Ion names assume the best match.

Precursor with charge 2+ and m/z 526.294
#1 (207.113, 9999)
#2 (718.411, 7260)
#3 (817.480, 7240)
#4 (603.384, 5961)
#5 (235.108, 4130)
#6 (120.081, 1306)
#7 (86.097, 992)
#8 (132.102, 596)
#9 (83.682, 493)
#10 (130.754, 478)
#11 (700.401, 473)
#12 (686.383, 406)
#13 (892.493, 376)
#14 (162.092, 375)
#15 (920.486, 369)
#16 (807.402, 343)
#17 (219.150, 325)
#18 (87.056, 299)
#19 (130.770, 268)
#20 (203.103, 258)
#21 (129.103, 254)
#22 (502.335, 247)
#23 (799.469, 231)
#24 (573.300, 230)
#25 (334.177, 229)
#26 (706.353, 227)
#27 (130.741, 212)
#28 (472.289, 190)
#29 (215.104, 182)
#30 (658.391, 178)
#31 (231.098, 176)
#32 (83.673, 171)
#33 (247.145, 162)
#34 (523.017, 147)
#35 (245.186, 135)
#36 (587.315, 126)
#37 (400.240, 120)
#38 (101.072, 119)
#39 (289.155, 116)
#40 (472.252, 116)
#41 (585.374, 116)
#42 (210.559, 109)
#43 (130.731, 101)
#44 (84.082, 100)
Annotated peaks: 132.102 = y1, 245.186 = y2, 502.335 = y4, 603.384 = y5, 718.411 = y6, 817.480 = y7, 235.108 = b2, 334.177 = b3, 706.353 = b6, 807.402 = b7, 920.486 = b8, 585.374 = y5-H2O, 700.401 = y6-H2O, 799.469 = y7-H2O, 400.240 = y7-H2O 2+, 207.113 = a2, 892.493 = a8, 215.104 = int. VD, 219.150 = int. FV-CO, 247.145 = int. FV, 472.252 = int. VDTR, 472.289 = int. TRTL, 86.097 = immonium L/I, 120.081 = immonium F
Candidates:
1. SFVDTRTLL - 99%
Bonds covered: 7 of 8
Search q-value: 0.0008
Neutral mass: 1050.573 Da
Stretches of unproven order: S1-F2

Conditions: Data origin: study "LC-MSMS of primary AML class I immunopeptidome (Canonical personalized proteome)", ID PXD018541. The sample was sourced from Homo sapiens. Experimental condition: material: xenograft tumor from NSG mouse; clinical group: acute myeloid leukemia; extract: MHC class I peptides. These peptides were analyzed without prior protease digestion. The instrument in this experiment was Q Exactive HF.